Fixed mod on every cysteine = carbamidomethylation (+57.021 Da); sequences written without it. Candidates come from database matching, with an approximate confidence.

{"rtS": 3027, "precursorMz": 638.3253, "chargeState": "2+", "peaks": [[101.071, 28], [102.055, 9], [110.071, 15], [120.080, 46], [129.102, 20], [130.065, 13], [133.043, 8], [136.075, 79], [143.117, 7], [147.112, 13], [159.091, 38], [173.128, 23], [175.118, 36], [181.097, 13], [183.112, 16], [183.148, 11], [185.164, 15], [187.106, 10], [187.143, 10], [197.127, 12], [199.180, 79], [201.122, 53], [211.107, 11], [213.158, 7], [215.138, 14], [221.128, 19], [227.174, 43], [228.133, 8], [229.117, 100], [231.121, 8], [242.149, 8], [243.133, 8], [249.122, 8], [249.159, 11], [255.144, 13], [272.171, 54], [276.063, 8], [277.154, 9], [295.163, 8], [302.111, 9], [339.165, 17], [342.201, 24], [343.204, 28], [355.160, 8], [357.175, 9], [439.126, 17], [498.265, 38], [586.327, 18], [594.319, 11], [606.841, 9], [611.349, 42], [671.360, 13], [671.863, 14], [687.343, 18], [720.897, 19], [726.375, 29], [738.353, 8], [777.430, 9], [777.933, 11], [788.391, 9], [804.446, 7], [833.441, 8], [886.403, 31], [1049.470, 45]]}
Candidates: {"LLYCDLPEPR": "99%"}
Modifications: only the fixed ones; Molecular formula: C57H90N14O17S; Error: +2.5 ppm; Backbone bonds with an ion: 7 of 9; Species: Homo sapiens; Measured neutral mass: 1274.636 Da; Termini: one end was not made by the enzyme; Residues whose order the peaks leave open: P7-E8
Ions assigned: 175.118 is y1; 272.171 is y2; 498.265 is y4; 611.349 is y5; 726.375 is y6; 886.403 is y7; 1049.470 is y8; 227.174 is b2; 255.144 is y2-NH3; 594.319 is y5-NH3; 199.180 is a2; 439.126 is int YCD; 102.055 is imm. E; 133.043 is imm. C(cam); 136.075 is imm. Y

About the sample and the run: The sample material stems from Homo sapiens. Experimental condition: material: saliva. The proteins were cleaved with trypsin. Instrument: Q Exactive; fragmentation: HCD.